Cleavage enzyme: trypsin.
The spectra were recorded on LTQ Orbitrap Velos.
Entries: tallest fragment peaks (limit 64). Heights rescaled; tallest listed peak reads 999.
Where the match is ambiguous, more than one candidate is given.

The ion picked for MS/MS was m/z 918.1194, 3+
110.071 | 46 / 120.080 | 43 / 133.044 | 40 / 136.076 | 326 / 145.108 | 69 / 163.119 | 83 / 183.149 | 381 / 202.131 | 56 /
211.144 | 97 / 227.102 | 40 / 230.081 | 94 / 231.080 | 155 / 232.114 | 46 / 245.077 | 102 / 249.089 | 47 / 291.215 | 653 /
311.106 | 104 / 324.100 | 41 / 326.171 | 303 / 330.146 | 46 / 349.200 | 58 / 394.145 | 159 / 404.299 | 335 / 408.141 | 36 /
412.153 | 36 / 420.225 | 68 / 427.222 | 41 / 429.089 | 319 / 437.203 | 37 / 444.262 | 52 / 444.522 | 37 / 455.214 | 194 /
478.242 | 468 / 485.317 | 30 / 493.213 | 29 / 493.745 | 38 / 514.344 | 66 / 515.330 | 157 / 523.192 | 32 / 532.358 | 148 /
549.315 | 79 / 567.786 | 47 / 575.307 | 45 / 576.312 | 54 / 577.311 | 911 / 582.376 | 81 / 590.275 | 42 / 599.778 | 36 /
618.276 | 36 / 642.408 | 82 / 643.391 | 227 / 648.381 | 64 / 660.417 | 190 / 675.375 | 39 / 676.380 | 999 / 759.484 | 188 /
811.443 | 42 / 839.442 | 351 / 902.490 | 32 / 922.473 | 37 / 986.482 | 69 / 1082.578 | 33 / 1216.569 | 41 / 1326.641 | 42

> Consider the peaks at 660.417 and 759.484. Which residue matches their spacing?
A gap of 99.067 fits valine (V), residue mass 99.068.

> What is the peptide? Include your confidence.
[iTRAQ4plex]-GFEVVYM[Oxidation]TEPIDEYC[Carbamidomethyl]VQQLK[iTRAQ4plex]
Probability correct: 99%

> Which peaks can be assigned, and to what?
120.080 is immonium F | 133.044 is immonium C(cam) | 136.076 is immonium Y | 145.108 is cleaved tag | 183.149 is internal PI-CO | 202.131 is b1 | 211.144 is internal PI | 227.102 is internal EP | 231.080 is internal M[Oxidation]T-H2O | 245.077 is internal DE | 249.089 is internal M[Oxidation]T | 291.215 is y1 | 311.106 is internal YM[Oxidation] | 324.100 is internal YC[Carbamidomethyl] | 326.171 is internal PID | 349.200 is b2 | 394.145 is internal YM[Oxidation]T-H2O | 404.299 is y2 | 408.141 is internal DEY | 412.153 is internal YM[Oxidation]T | 455.214 is internal EPID | 478.242 is b3 | 514.344 is y3-H2O | 515.330 is y3-NH3 | 532.358 is y3 | 549.315 is a4 | 577.311 is b4 | 618.276 is internal PIDEY | 642.408 is y4-H2O | 643.391 is y4-NH3 | 648.381 is a5 | 660.417 is y4 | 676.380 is b5 | 759.484 is y5 | 811.443 is a6 | 839.442 is b6 | 902.490 is y6-NH3 | 986.482 is b7 | 1082.578 is y7 | 1216.569 is b9 | 1326.641 is y9

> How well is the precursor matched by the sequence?
The theoretical m/z is 918.1199, which gives an error of -0.6 ppm.

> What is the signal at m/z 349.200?
At m/z 349.200: b2, corresponding to the first 2 residues (GF), charge 1+.

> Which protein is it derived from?
Heat shock protein HSP 90-beta (HSP90AB1, P08238), residues 507 to 526; number of other genes with the same peptide: 1.

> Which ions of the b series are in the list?
b1, b2, b3, b4, b5, b6, b7 and b9.